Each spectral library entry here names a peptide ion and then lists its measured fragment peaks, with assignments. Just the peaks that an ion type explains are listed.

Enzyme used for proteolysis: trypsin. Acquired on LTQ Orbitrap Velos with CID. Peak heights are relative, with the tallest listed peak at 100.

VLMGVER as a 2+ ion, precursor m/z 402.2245
175.118	3	y1
185.164	38	a2
213.159	44	b2
296.149	7	y5++
304.161	5	y2
344.199	9	b3
352.690	2	y6++
460.250	21	y4
500.288	3	b5
591.290	100	y5
629.333	1	b6
704.374	2	y6
Conf.: fairly high

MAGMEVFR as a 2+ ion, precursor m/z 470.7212
175.089	21	a2
175.118	4	y1
203.084	25	b2
260.106	8	b3
322.186	11	y2
363.151	6	a4
369.683	2	y6++
391.146	12	b4
405.202	2	y7++
421.254	13	y3
461.715	4	precursor-H2O++
520.189	7	b5
550.297	34	y4
619.256	5	b6
681.338	7	y5
738.358	100	y6
766.324	3	b7
809.395	29	y7
Conf.: high

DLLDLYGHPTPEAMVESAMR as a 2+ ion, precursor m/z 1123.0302
457.229	3	b4
464.228	5	y4
570.312	2	b5
719.331	4	y13-H2O++
728.336	3	y13++
733.376	3	b6
756.849	2	y14++
790.395	5	b7
838.381	4	y15++
838.881	5	y15++ M+1
894.414	11	y8
894.923	16	y16++
895.421	21	y16++ M+1
899.460	22	a8
909.444	3	b8-H2O
927.455	46	b8
952.430	5	y17++
1008.983	3	y18++
1065.519	12	y19++
1102.507	4	y10-H2O
1103.488	3	y10-NH3
1107.546	5	b10-H2O
1221.552	4	y11
1300.600	6	y12-H2O
1318.611	100	y12
1351.646	4	b12
1422.676	3	b13
1455.671	7	y13
1512.688	18	y14
1675.754	4	y15
1781.834	4	b16
Conf.: high

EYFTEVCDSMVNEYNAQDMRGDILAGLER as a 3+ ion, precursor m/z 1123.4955
615.834	10	y11++
652.258	16	b5-H2O
670.271	8	b5
673.348	14	y12++
737.380	12	y13++
751.327	22	b6-H2O
769.342	15	b6
772.895	16	y14++
829.915	26	y15++
854.338	8	b7-H2O
911.447	29	y16++
975.978	16	y17++
1026.134	10	y27+++
1032.990	66	y18++
1082.526	48	y19++
1148.046	25	y20++
1191.562	32	y21++
1249.069	33	y22++
1292.064	11	y23-NH3++
1300.578	100	y23++
1304.508	11	b11
1350.115	60	y24++
1414.629	26	y25++
1465.156	30	y26++
1538.689	13	y27++
Conf.: high

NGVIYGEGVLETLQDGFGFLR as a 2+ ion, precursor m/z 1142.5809
492.292	30	y4
696.381	75	y6
811.406	62	y7
871.426	15	b9-H2O
872.418	24	b9-NH3
889.439	44	b9
939.465	73	y8
950.972	25	y17++
985.501	15	b10-NH3
1002.524	28	b10
1007.516	25	y18++
1008.019	34	y18++ M+1
1052.553	34	y9
1113.551	22	b11-H2O
1114.547	32	b11-NH3
1153.597	63	y10
1232.614	22	b12
1282.640	68	y11
1327.681	24	b13-H2O
1345.691	17	b13
1377.701	12	y12-H2O
1395.722	100	y12
1473.749	24	b14
1494.787	15	y13
1551.811	45	y14
1588.776	31	b15
1737.880	36	y16
1792.878	16	b17
1900.942	17	y17
Conf.: high